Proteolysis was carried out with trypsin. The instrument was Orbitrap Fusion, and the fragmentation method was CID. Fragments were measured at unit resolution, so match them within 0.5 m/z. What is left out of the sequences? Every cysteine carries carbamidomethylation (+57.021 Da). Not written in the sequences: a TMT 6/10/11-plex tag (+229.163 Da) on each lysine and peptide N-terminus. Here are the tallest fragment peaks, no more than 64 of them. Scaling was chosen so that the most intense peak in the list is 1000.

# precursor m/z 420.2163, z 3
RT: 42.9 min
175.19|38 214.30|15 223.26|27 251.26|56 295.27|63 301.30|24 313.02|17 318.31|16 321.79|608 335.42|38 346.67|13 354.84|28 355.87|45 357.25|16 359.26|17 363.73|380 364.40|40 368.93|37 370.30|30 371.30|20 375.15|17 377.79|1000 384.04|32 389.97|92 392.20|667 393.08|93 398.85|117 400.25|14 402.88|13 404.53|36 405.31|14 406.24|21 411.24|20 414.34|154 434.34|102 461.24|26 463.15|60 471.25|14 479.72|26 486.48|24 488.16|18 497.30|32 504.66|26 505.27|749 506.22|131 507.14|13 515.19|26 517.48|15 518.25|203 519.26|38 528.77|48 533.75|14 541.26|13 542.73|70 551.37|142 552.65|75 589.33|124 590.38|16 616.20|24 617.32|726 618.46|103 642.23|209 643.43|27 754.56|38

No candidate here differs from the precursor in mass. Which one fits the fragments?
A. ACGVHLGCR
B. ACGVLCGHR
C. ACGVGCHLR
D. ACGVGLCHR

A = ACGVHLGCR. Matched b and y ions by option: 17 for A, 12 for B, 11 for C and 10 for D.

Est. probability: 0.99
Assigned peaks: b5^2 (377.79); y4 (505.27); b4 (617.32); y3 (392.20); y5^2 (321.79); y5 (642.23); b3 (518.25); prec-H2O^3 (414.34); y4 M+1 (506.22); a4 (589.33); b4 M+1 (618.46); b6^2 (434.34); y3 M+1 (393.08); b8^2 (542.73); y1 (175.19); b3 M+1 (519.26); y5 M+1 (643.43); y8^2 (479.72); b2 (461.24); b1 (301.30)